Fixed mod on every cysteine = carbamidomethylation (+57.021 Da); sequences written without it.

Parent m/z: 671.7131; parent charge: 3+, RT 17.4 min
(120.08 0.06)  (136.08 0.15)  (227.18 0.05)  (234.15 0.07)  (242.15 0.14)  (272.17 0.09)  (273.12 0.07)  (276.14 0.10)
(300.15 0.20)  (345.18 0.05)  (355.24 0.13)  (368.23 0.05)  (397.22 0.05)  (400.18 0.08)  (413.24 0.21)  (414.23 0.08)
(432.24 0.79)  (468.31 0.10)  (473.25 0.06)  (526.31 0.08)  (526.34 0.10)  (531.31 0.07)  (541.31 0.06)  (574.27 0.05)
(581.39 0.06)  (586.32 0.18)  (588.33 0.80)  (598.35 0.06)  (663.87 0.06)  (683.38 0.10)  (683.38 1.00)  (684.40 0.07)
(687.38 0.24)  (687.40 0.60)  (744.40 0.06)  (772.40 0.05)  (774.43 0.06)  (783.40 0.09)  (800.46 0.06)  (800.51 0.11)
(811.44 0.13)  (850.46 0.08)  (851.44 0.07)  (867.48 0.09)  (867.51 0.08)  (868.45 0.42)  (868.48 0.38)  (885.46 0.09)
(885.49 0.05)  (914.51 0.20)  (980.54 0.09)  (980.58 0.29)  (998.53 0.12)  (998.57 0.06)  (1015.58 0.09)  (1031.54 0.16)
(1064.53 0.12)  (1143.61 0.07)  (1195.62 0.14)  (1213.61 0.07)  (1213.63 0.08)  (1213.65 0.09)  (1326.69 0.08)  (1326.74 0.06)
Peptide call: LGELLSSGQLTNIVGVPTSK [almost certain]
Mods: none; Theoretical neutral mass: 2012.1154 Da; Error: +1.0 ppm; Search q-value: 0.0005; Stretches of unproven order: L1-E3, S6-Q9, T11-N12, P17-T18, S19-K20
Peak assignments: 588.33 y6, 432.24 y4, 687.40 y7, 868.45 b9-NH3, 413.24 b4, 300.15 b3, 1195.62 b12-H2O, 980.54 b10-H2O, 885.46 b9, 1015.58 y10, 414.23 y4-H2O, 526.31 b5, 1213.63 b12, 234.15 y2, 273.12 SGQ internal, 531.31 y5, 744.40 y15++, 998.57 b10, 1326.74 b13, 227.18 LL internal, 345.18 LSSG internal

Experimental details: Protease used: trypsin. Instrument | TripleTOF 5600.